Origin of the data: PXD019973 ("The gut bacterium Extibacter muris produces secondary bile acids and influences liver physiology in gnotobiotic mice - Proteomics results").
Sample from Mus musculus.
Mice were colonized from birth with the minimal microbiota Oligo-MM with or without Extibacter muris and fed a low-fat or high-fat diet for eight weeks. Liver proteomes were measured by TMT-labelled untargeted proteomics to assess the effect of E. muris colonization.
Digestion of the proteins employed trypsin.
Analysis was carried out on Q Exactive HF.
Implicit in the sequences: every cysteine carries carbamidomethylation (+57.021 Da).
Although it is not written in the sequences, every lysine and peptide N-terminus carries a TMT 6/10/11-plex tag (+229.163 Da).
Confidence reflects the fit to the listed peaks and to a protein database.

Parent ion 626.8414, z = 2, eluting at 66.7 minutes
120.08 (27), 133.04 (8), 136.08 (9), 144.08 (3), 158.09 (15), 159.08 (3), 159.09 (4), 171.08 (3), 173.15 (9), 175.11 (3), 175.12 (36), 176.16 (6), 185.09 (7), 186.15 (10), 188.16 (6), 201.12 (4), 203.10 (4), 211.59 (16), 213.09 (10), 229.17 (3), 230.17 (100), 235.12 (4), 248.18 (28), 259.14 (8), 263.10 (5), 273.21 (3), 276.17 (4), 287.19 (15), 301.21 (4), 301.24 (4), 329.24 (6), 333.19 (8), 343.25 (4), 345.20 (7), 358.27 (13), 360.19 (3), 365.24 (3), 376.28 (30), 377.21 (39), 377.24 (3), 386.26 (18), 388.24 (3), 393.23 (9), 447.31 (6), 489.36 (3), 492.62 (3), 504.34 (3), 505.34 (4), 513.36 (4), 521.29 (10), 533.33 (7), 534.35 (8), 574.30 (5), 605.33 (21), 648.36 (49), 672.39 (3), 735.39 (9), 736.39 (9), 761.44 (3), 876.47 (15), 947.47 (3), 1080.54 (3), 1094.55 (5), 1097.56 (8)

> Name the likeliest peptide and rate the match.
GVFDLDTTR 0.99

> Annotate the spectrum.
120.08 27 imm. F
133.04 8 unknown
136.08 9 unknown
144.08 3 unknown
158.09 15 y1-NH3+
159.08 3 unknown
159.09 4 unknown
171.08 3 unknown
173.15 9 unknown
175.11 3 int. TT-CO
175.12 36 y1+
176.16 6 unknown
185.09 7 int. TT-H2O
186.15 10 unknown
188.16 6 unknown
201.12 4 unknown
203.10 4 int. TT
211.59 16 unknown
213.09 10 unknown
229.17 3 unknown
230.17 100 whole tag
235.12 4 unknown
248.18 28 unknown
259.14 8 y2-NH3+
263.10 5 int. FD
273.21 3 unknown
276.17 4 y2+
287.19 15 b1+
301.21 4 unknown
301.24 4 unknown
329.24 6 unknown
333.19 8 unknown
343.25 4 unknown
345.20 7 unknown
358.27 13 a2+
360.19 3 y3-NH3+
365.24 3 unknown
376.28 30 unknown
377.21 39 y3+
377.24 3 unknown
386.26 18 b2+
388.24 3 unknown
393.23 9 unknown
447.31 6 unknown
489.36 3 unknown
492.62 3 unknown
504.34 3 unknown
505.34 4 a3+
513.36 4 unknown
521.29 10 unknown
533.33 7 b3+
534.35 8 unknown
574.30 5 unknown
605.33 21 y5+
648.36 49 b4+
672.39 3 unknown
735.39 9 unknown
736.39 9 unknown
761.44 3 b5+
876.47 15 b6+
947.47 3 unknown
1080.54 3 unknown
1094.55 5 unknown
1097.56 8 unknown